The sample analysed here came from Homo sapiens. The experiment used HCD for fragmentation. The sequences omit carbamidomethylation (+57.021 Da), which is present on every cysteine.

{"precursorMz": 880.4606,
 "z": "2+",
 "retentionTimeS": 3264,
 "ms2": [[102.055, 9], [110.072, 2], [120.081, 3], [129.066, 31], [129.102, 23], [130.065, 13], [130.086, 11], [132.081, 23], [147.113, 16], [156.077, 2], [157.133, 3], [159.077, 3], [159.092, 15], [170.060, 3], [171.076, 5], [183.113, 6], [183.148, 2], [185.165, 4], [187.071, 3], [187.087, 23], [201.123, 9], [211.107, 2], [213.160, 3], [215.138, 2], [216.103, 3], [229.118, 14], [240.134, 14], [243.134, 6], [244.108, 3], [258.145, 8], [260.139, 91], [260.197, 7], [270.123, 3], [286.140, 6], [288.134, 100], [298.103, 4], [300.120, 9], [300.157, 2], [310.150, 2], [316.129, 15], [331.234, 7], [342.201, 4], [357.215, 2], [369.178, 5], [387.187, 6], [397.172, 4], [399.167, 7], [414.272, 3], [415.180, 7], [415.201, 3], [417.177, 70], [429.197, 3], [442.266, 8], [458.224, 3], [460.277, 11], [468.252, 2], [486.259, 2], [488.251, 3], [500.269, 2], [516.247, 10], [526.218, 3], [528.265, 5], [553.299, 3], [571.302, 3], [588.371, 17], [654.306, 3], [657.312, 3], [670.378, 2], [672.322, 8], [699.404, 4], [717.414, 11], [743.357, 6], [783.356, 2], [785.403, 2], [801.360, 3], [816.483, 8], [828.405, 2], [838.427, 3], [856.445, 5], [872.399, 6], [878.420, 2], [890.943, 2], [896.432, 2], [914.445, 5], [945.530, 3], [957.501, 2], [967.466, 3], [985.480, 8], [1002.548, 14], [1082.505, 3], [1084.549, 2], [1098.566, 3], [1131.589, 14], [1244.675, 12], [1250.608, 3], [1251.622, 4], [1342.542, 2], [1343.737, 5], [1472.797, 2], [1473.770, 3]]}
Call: TWEVLEGEVEKEALK [confident, 99%]
Modifications: none; Elemental formula: C79H126N18O27; Calculated mass: 1758.9040 Da; Error: +1.5 ppm; Matched intensity: 71%; Bonds covered: 13 of 14; From protein: Lupus La protein (SSB, P05455); Position in protein: 302-316; Taxon: Homo sapiens; Precursor neutral mass: 1758.907 Da; Stretches of unproven order: T1-W2
Peak assignments:
y1 147.113
y2 260.197
y3 331.234
y4 460.277
y5 588.371
y6 717.414
y7 816.483
y8 945.530
y9 1002.548
y10 1131.589
y11 1244.675
y12 1343.737
y13 1472.797
b2 288.134
b3 417.177
b4 516.247
y1-H2O 129.102
y1-NH3 130.086
y4-H2O 442.266
y6-H2O 699.404
b2-H2O 270.123
b3-H2O 399.167
a2 260.139
a4 488.251
internal EG-CO 159.077
internal VL-CO 185.165
internal EG 187.071
internal EV-CO 201.123
internal EV-H2O 211.107
internal VL 213.160
internal LE-CO 215.138
internal EV 229.118
internal EK-H2O 240.134
internal LE 243.134
internal EK 258.145
internal GEV 286.140
internal LEG 300.157
internal WE 316.129
internal EVL 342.201
internal VEK 357.215
internal EKE-H2O 369.178
internal EKE 387.187
internal EGEV 415.180
internal WEV 415.201
internal LEGE 429.197
internal EKEA 458.224
internal EVEK 486.259
imm E 102.055
imm W 159.092